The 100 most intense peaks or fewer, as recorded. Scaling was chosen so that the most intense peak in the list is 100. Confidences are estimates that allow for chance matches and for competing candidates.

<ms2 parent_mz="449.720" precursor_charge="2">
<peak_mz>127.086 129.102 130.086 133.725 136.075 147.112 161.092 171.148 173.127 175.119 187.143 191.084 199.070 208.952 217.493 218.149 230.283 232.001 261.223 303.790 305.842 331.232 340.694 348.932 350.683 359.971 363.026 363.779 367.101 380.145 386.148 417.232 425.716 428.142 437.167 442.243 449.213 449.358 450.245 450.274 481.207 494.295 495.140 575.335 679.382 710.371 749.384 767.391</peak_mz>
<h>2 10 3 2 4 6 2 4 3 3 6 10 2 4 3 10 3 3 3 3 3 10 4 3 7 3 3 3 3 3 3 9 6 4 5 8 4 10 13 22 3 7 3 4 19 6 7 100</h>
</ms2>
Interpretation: MGSEYLAK (firm, 99%)
Modifications: none
Formula: C39H63N9O13S
Calculated monoisotopic mass: 897.4266 Da
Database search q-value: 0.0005
Measured neutral mass: 897.425 Da
Order not fixed by the main ion series: S3-E4
Assigned peaks: y1 (147.11), y2 (218.15), y3 (331.23), y4 (494.30), y6 (710.37), y7 (767.39), y1-H2O (129.10), y1-NH3 (130.09), y7-H2O (749.38), internal-SEY (380.15), internal-GSEY (437.17), immonium Y (136.08)

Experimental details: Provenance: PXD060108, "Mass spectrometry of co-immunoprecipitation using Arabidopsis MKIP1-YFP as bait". The sample analysed here came from Arabidopsis thaliana. Conditions of this sample: strain: Col-0; extract: anti-YFP co-immunoprecipitate. Digested with trypsin. Spectrometer: Q Exactive. Multiply charged fragments may be listed at their singly charged m/z, since the data were charge-deconvoluted.